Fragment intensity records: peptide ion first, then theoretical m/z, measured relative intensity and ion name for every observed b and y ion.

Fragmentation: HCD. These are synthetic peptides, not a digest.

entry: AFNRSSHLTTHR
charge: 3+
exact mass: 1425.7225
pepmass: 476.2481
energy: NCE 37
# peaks
    175.119  57 "y1"
    219.113  3 "b2"
    312.178  12 "y2"
    400.694  24 "b7++"
    413.226  25 "y3"
    489.257  7 "b4"
    514.273  100 "y4"
    576.289  7 "b5"
    604.816  17 "y10++"
    627.357  52 "y5"
    663.321  44 "b6"
    678.350  21 "y11++"
    800.380  38 "b7"

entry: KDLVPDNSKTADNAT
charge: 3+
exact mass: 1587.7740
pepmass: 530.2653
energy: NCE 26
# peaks
    120.066  100 "y1"
    191.103  9 "y2"
    244.129  13 "b2"
    357.213  6 "b3"
    435.222  3 "b8++"
    456.282  60 "b4"
    642.825  12 "b12++"
    668.361  11 "b6"
    699.847  29 "b13++"
    735.365  22 "b14++"
    782.404  4 "b7"

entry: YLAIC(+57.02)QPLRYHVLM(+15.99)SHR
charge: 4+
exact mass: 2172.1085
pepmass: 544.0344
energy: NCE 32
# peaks
    175.119  18 "y1"
    277.155  38 "b2"
    312.178  4 "y2"
    330.168  3 "y5++"
    348.192  9 "b3"
    379.703  3 "y6++"
    399.210  7 "y3"
    443.240  1 "y10+++"
    448.232  4 "y7++"
    475.591  2 "y11+++"
    518.277  1 "y12+++"
    546.245  12 "y4"
    558.305  1 "b9++"
    571.621  42 "y13+++"
    607.814  5 "y9++"
    609.315  29 "y14+++"
    621.307  1 "b5"
    621.320  1 "b15+++"
    632.994  81 "y15+++"
    659.329  28 "y5"
    664.356  4 "y10++"
    670.689  17 "y16+++"
    708.366  3 "b11++"
    712.883  100 "y11++"
    757.900  1 "b12++"
    758.398  14 "y6"
    776.912  39 "y12++"
    814.443  2 "b13++"
    856.927  84 "y13++"
    895.457  2 "y7"
    913.469  9 "y14++"
    948.988  3 "y15++"
    1058.520  1 "y8"

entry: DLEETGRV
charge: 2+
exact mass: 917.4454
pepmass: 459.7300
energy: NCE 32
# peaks
    118.086  12 "y1"
    229.118  22 "b2"
    331.209  16 "y3"
    358.161  8 "b3"
    432.257  29 "y4"
    561.299  56 "y5"
    690.342  100 "y6"

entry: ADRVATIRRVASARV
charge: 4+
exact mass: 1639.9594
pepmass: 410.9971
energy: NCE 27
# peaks
    118.086  9 "y1"
    187.071  11 "b2"
    221.624  4 "b4++"
    257.143  10 "b5++"
    307.666  8 "b6++"
    343.172  22 "b3"
    343.221  18 "y9+++"
    345.224  20 "y3"
    347.209  49 "b9+++"
    376.904  7 "y10+++"
    379.735  8 "y7++"
    380.232  15 "b10+++"
    400.583  46 "y11+++"
    403.911  7 "b11+++"
    432.257  100 "y4"
    432.921  15 "b12+++"
    433.605  84 "y12+++"
    442.241  41 "b4"
    456.600  14 "b13+++"
    503.294  66 "y5"
    508.634  8 "b14+++"
    513.278  41 "b5"
    602.362  16 "y6"
    614.326  16 "b6"

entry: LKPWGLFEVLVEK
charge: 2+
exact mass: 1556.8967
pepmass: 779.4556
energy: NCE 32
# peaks
    147.113  12 "y1"
    242.186  20 "b2"
    276.155  17 "y2"
    339.239  1 "b3"
    375.224  14 "y3"
    486.271  1 "b8++"
    488.308  14 "y4"
    525.318  1 "b4"
    535.805  1 "b9++"
    582.340  1 "b5"
    587.376  11 "y5"
    610.340  5 "y10++"
    658.866  100 "y11++"
    695.424  1 "b6"
    716.419  10 "y6"
    722.914  12 "y12++"
    842.492  1 "b7"
    863.487  24 "y7"
    971.535  2 "b8"
    976.571  9 "y8"
    1033.593  59 "y9"
    1070.603  4 "b9"
    1183.687  2 "b10"
    1219.672  24 "y10"
    1282.756  1 "b11"
    1316.725  50 "y11"
    1411.798  1 "b12"

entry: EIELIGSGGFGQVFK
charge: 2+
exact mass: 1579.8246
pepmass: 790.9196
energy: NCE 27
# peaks
    147.113  3 "y1"
    243.134  20 "b2"
    294.181  7 "y2"
    372.177  33 "b3"
    393.250  4 "y3"
    485.261  32 "b4"
    492.251  1 "y10++"
    521.308  1 "y4"
    548.793  3 "y11++"
    578.330  4 "y5"
    598.345  6 "b5"
    605.335  1 "y12++"
    655.366  1 "b6"
    669.856  1 "y13++"
    725.398  3 "y6"
    726.398  1 "y14++"
    742.398  1 "b7"
    782.420  6 "y7"
    799.420  1 "b8"
    839.441  16 "y8"
    856.441  1 "b9"
    926.473  16 "y9"
    983.495  100 "y10"
    1003.509  1 "b10"
    1060.531  1 "b11"
    1096.579  31 "y11"
    1209.663  10 "y12"
    1287.658  1 "b13"
    1338.705  7 "y13"

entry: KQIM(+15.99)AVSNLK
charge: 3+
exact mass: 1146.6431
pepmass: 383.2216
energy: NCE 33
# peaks
    147.113  35 "y1"
    257.161  9 "b2"
    259.144  22 "b4++"
    260.197  30 "y2"
    294.662  1 "b5++"
    370.245  87 "b3"
    374.240  11 "y3"
    461.272  100 "y4"
    517.280  15 "b4"
    560.340  28 "y5"
    588.317  23 "b5"
    631.377  23 "y6"

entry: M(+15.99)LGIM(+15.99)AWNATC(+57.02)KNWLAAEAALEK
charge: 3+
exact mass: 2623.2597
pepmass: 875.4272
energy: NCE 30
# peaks
    147.113  23 "y1"
    261.127  100 "b2"
    276.155  20 "y2"
    318.148  61 "b3"
    389.239  24 "y3"
    431.232  23 "b4"
    460.277  25 "y4"
    531.314  25 "y5"
    578.268  9 "b5"
    649.305  10 "b6"
    660.356  24 "y6"
    672.370  7 "y12++"
    731.393  34 "y7"
    802.430  86 "y8"
    802.909  9 "y14++"
    838.427  10 "y15++"
    895.449  19 "y16++"
    915.515  57 "y9"
    988.488  15 "y17++"
    1024.007  12 "y18++"
    1097.525  18 "y19++"
    1101.594  23 "y10"
    1182.577  19 "y21++"
    1215.637  25 "y11"
    1503.762  9 "y13"

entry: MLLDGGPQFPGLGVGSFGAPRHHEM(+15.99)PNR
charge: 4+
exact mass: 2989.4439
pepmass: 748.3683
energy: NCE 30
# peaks
    175.119  13 "y1"
    245.132  45 "b2"
    358.216  7 "b3"
    473.243  12 "b4"
    517.913  7 "y13+++"
    533.250  6 "y4"
    536.920  8 "y14+++"
    569.943  4 "y15+++"
    587.286  9 "b6"
    595.286  11 "y9++"
    659.315  33 "y11++"
    678.003  74 "y19+++"
    727.025  20 "y20+++"
    732.849  13 "y12++"
    776.365  24 "y13++"
    802.062  12 "y22+++"
    804.876  94 "y14++"
    812.397  30 "b8"
    840.077  6 "y24+++"
    854.410  15 "y15++"
    878.419  10 "y25+++"
    882.921  71 "y16++"
    939.451  10 "b27+++"
    939.463  10 "y17++"
    959.466  25 "b9"
    967.974  24 "y18++"
    1016.500  100 "y19++"
    1090.034  10 "y20++"
    1283.645  6 "b13"